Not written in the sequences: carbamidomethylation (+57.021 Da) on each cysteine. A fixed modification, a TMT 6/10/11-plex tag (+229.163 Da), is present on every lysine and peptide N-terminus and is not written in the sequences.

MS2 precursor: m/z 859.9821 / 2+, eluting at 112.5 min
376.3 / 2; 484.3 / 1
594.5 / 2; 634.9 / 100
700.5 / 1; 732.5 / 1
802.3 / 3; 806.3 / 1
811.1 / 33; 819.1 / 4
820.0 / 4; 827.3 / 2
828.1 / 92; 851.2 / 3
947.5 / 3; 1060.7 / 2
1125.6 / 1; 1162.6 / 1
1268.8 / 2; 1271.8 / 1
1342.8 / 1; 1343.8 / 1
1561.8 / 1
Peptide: M[Oxidation]ATNTVYVFAK, probability 90%
Monoisotopic mass: 1717.9479 Da | Share of listed intensity explained: 3% | Backbone bonds with an ion: 2 of 10 | Organism: Homo sapiens | Order taken from the database: M1-V8, F9-A10
Peak identities: [(376.3, "y1"), (594.5, "y3"), (1125.6, "b8"), (851.2, "parent-H2O++")]

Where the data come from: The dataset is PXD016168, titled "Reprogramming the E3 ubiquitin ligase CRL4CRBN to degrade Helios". The biological material was derived from Homo sapiens. Sample details: run type: fraction series; strain: Jurkat; material: cells; health: T-cell acute lymphoblastic leukemia cell line; time: 4 hours; tmt channels: vehicle (DMSO) x3, ALV1 1 µM, ALV2 1 µM; fraction: 19. Peptides were produced with trypsin as the protease. Fragment spectra were generated by CID and measured on Orbitrap Fusion Lumos. Fragment masses are of low resolution, good to about 0.5 m/z.